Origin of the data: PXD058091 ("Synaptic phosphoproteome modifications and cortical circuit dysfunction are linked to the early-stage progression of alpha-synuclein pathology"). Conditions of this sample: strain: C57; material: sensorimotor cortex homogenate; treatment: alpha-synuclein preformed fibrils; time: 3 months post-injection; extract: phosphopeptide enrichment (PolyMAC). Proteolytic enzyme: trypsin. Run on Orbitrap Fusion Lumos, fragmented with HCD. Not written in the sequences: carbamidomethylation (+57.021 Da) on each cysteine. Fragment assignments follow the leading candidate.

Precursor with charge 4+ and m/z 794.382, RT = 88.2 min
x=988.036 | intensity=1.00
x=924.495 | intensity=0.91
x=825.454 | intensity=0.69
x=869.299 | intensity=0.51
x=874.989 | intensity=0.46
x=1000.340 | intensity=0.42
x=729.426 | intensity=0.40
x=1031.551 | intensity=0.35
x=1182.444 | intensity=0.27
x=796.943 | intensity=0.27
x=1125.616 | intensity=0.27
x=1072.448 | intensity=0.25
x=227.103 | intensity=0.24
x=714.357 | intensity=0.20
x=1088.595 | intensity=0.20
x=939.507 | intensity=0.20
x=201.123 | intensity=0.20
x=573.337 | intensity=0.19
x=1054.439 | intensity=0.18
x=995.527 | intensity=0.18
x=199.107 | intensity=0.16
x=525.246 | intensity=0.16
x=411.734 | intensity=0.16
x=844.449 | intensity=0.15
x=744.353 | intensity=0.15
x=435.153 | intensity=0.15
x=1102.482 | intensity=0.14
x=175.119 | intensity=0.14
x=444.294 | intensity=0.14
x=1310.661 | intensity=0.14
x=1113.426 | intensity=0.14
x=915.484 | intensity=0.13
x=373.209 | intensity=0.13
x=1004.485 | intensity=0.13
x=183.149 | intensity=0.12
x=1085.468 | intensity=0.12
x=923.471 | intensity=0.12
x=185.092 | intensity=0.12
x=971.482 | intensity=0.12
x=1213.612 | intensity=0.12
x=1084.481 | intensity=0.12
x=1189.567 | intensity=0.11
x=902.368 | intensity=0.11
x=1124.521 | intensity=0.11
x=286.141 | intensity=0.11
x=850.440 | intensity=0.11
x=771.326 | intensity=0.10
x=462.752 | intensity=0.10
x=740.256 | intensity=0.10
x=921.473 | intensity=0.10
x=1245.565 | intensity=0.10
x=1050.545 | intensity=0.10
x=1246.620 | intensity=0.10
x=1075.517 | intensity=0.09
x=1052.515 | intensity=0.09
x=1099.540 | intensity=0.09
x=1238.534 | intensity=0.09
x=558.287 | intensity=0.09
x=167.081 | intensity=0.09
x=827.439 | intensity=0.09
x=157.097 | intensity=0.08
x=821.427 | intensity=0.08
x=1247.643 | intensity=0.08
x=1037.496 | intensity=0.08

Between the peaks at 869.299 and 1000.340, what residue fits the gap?
The difference is 131.041, which corresponds to methionine (M), residue mass 131.040.

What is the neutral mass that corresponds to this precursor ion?
In daltons, 3173.499, from (m/z − 1.00728) × 4.

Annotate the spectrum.
int(VG) = 157.097, int(SP-H2O) = 167.081, y1 = 175.119, int(SP) = 185.092, int(PE-CO) = 199.107, int(LS) = 201.123, int(PE) = 227.103, int(EVG) = 286.141, b7++ = 435.153, y4 = 444.294, y5 = 573.337, y7 = 729.426, b6 = 740.256, b7-H3PO4 = 771.326, y15++ = 796.943, y16++ = 825.454, y8 = 844.449, y24+++ = 850.440, b7 = 869.299, y17++ = 874.989, b8-H3PO4 = 902.368, y9 = 915.484, y18++ = 939.507, y19++ = 988.036, b8 = 1000.340, y20++ = 1031.551, b10-H3PO4 = 1102.482, b9 = 1113.426, b10-H2O = 1182.444

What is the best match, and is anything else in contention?
RGS[+79.9663]MNNEMLSPEVGPVRDPLADGVEVLGR
ID confidence: firm
Lower-ranked matches: none found